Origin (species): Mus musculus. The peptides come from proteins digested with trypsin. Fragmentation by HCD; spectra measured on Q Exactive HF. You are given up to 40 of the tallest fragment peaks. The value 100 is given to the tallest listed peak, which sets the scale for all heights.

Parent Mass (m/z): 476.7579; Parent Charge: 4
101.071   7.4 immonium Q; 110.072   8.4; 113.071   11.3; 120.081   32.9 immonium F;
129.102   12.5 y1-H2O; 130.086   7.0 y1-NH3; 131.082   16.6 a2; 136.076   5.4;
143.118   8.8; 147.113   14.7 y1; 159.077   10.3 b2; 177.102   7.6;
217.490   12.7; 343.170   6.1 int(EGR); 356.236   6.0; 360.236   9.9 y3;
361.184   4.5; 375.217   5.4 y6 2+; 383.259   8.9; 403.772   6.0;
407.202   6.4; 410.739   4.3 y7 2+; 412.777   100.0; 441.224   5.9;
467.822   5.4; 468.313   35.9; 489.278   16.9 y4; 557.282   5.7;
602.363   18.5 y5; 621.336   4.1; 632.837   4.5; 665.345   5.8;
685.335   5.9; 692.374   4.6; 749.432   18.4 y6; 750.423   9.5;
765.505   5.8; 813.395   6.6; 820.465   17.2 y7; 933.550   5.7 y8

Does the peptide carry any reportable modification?
No reportable modification.

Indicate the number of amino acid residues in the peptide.
17 residues.

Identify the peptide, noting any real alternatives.
GTSNRAQQQLAFLEGRK
Assignment confidence: firm, 99%
Runners-up: -

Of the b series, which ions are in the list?
b2.